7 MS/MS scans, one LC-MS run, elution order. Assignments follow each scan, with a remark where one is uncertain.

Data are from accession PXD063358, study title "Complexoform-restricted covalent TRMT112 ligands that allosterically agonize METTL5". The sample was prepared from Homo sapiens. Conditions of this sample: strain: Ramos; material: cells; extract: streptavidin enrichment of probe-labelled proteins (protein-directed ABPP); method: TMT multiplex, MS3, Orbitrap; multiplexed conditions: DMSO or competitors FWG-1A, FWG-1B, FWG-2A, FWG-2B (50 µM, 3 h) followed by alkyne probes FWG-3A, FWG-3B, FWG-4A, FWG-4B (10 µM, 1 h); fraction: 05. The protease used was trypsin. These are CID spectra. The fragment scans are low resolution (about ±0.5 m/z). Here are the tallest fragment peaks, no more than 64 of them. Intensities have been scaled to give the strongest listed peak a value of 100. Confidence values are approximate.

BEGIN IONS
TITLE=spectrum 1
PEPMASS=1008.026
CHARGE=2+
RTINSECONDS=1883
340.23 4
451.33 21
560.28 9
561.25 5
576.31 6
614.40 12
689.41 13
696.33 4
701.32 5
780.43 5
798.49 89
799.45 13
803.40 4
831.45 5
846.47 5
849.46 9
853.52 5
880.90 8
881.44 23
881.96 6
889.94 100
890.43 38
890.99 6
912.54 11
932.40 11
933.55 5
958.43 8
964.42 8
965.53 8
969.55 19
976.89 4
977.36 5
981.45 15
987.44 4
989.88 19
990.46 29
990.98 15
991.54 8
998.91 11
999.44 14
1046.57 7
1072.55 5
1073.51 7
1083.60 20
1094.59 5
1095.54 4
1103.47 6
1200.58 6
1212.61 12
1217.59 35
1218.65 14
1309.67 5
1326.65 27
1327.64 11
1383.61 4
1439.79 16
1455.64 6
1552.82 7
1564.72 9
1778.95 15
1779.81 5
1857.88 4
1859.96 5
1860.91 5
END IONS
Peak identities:
mz,ion
451.33,y1 +K[TMTpro]
614.40,y2 +Y
798.49,y4 +PS
912.54,y5 +N
969.55,y6 +G
1083.60,y7 +N
1212.61,y8 +E
1326.65,y9 +N
1439.79,y10 +I
1552.82,y11 +I
1778.95,y13 +PE
889.94,y13++
958.43,y14++ +H
576.31,b5
689.41,b6 +I
803.40,b7 +N
932.40,b8 +E
1046.57,b9 +N
1103.47,b10 +G
1217.59,b11 +N
1564.72,b14 +PSY
780.43,y4-H2O
1309.67,y9-NH3
1200.58,b11-NH3
1383.61,b13-H2O
998.91,prec-H2O++
799.45,y4 isotope
933.55,b8 isotope
1218.65,b11 isotope
1327.64,y9 isotope
1779.81,y13 isotope
Rank 1: VHPEIINENGNPSYK[TMTpro] (firm, 99%)
Elemental formula: C83[13C]7H140N22[15N]2O28; Bonds covered: 12 of 14; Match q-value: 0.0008

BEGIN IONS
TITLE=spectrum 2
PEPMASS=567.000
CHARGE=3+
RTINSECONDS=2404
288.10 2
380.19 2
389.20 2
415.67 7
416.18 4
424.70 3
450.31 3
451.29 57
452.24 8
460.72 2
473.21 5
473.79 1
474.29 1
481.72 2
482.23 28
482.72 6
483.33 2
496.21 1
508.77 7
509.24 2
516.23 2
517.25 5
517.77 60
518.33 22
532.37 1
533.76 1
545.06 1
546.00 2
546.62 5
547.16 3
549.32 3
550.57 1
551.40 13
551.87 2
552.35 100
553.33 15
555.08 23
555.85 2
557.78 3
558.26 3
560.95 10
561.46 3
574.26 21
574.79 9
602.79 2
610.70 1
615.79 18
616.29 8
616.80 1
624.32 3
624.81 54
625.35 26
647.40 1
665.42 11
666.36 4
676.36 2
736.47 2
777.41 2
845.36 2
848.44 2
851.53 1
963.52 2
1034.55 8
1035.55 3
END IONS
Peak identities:
mz,ion
451.29,y1 +K[TMTpro]
482.23,b6++
517.77,b7++ +A
560.95,b8++ +S
624.81,b9++ +Q
551.87,b8-H2O++
615.79,b9-H2O++
452.24,y1 isotope
Rank 1: ATDIK[TMTpro]EASQK[TMTpro] (tentative, 40%); [TMTpro]-NTQTLTADVK[TMTpro] (speculative, 25%)
Another sequence also explains some of the peaks.

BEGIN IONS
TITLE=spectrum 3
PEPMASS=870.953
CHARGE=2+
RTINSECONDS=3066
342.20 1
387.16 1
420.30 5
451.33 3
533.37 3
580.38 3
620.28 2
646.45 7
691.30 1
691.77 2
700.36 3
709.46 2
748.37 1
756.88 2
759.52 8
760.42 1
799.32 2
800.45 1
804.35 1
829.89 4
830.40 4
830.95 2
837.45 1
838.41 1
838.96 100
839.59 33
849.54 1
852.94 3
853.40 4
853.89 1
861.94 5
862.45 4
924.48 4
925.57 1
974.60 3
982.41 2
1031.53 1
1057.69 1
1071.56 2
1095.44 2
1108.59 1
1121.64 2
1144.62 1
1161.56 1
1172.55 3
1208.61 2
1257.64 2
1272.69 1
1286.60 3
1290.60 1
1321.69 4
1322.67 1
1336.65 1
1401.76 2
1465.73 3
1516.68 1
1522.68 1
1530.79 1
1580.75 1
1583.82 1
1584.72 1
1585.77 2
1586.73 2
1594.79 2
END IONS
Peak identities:
mz,ion
451.33,y1 +K[TMTpro]
580.38,y2 +E
709.46,y3 +E
837.45,y4 +Q
924.48,y5 +S
1172.55,y7 +TM[Oxidation]
1286.60,y8 +N
700.36,y9++ +L
1161.56,b10
1290.60,b11 +E
861.94,prec-H2O++
925.57,y5 isotope
Rank 1: DLLLNTM[Oxidation]SQEEK[TMTpro] (good, 90%)
Elemental formula: C67[13C]7H126N16[15N]2O27S; Bonds covered: 8 of 11; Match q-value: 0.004

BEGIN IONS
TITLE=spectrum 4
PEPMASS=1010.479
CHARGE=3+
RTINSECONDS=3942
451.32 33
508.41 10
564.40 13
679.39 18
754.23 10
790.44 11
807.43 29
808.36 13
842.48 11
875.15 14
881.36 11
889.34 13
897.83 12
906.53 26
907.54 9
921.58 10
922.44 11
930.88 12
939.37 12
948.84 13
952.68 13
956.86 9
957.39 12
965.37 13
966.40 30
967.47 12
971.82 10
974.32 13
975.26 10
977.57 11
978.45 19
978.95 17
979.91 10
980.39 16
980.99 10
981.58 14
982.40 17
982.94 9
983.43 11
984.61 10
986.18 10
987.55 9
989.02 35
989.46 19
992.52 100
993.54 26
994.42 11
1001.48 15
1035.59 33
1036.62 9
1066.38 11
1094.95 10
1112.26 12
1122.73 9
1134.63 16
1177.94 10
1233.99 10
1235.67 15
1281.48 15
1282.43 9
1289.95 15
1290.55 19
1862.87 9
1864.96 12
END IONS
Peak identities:
mz,ion
451.32,y1 +K[TMTpro]
564.40,y2 +L
679.39,y3 +D
807.43,y4 +Q
906.53,y5 +V
1035.59,y6 +E
1134.63,y7 +V
1235.67,y8 +T
875.15,y13++
1862.87,y14 +N
982.40,y15++ +T
1066.38,b8
1281.48,b10 +TN
897.83,b15++
948.84,b16++ +T
1112.26,b19++ +VEV
1233.99,b21++ +QD
1290.55,b22++ +L
790.44,y4-NH3
939.37,b16-H2O++
989.02,b17-H2O++
808.36,y4 isotope
907.54,y5 isotope
1036.62,y6 isotope
1282.43,b10 isotope
Rank 1: HNEM[Oxidation]TNC[Carbamidomethyl]YTNQNTGLTVEVQDLK[TMTpro] (firm, 98%)
Elemental formula: C119[13C]7H202N34[15N]2O46S2; Bonds covered: 11 of 22; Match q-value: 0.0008

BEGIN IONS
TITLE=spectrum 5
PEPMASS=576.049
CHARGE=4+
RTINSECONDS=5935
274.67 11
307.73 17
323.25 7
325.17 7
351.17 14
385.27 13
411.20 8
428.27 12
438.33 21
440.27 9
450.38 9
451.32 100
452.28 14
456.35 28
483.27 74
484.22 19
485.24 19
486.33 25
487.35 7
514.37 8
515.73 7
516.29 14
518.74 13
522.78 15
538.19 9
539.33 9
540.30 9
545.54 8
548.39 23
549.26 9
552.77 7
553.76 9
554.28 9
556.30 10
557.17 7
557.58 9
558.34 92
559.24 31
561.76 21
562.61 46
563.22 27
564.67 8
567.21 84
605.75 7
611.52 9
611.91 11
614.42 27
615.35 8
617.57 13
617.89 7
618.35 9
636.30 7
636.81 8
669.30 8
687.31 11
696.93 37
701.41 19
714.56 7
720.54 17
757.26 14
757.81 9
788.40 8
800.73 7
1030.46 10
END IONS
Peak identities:
mz,ion
451.32,y1 +K[TMTpro]
614.42,y2 +Y
307.73,y2++
701.41,y3 +S
351.17,y3++
788.40,y4 +S
636.30,y8++
687.31,b6
1030.46,b9 +DNN
757.26,b13++
556.30,b5-H2O
669.30,b6-H2O
452.28,y1 isotope
615.35,y2 isotope
Rank 1: ELTTEIDNNIEQISSYK[TMTpro] (good, 90%)
Elemental formula: C93[13C]7H162N22[15N]2O37; Bonds covered: 6 of 16; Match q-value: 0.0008

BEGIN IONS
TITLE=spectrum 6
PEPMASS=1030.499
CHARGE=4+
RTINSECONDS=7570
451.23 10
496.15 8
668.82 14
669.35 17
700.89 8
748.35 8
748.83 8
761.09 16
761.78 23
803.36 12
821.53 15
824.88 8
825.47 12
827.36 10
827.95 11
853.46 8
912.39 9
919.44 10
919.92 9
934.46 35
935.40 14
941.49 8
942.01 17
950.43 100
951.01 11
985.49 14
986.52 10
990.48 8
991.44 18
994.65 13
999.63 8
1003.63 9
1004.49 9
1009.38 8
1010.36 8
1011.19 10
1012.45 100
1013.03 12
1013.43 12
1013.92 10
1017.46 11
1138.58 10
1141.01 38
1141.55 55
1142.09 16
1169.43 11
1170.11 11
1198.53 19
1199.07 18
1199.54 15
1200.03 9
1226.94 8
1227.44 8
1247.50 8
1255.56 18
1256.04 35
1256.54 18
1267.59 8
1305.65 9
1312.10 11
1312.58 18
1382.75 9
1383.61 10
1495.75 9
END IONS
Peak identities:
mz,ion
451.23,y1 +K[TMTpro]
668.82,y8++
827.36,y11++ +MGE
941.49,y13++ +EV
1141.55,y17++
1198.53,y18++ +D
1256.04,y19++ +N
1312.58,y20++ +L
821.53,b5
934.46,b6 +I
991.44,b7 +G
496.15,b7++
1138.58,b8 +F
1267.59,b9 +E
1495.75,b11 +DI
825.47,y4-NH3
803.36,b5-H2O
1382.75,b10 or b23-H2O++
935.40,b6 isotope
Rank 1: [TMTpro]-GNDETIGFEDILNDPSQSEVMGEPHLM[Oxidation]VEYK[TMTpro] at M+1 (tentative, 55%); [TMTpro]-GNDETIGFEDILNDPSQ[Deamidated]SEVMGEPHLM[Oxidation]VEYK[TMTpro] (speculative, 10%); [TMTpro]-GNDETIGFEDILN[Deamidated]DPSQSEVMGEPHLM[Oxidation]VEYK[TMTpro] (speculative, 5%)

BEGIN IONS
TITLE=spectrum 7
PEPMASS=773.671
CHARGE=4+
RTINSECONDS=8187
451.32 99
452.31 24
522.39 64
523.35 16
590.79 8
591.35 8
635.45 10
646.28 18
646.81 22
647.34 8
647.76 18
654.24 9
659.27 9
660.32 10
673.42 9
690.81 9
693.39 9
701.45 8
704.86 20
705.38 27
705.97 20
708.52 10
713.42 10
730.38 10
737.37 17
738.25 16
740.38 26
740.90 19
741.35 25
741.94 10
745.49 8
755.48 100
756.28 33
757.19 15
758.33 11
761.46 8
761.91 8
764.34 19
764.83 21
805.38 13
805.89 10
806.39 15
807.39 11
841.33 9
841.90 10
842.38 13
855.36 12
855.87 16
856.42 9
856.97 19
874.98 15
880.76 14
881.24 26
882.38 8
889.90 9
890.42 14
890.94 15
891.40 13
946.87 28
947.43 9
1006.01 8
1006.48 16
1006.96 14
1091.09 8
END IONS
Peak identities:
mz,ion
451.32,y1 +K[TMTpro]
522.39,y2 +A
635.45,y3 +L
764.34,y4 +E
805.89,y12++
693.39,b4
740.38,b12++
1006.01,b17++
452.31,y1 isotope
523.35,y2 isotope
Rank 1: [TMTpro]-TTEGITSDSLVAETSITSVEELAK[TMTpro] at M+2 (firm, 99%)
Elemental formula: C120[13C]14H227N27[15N]4O50; Bonds covered: 7 of 23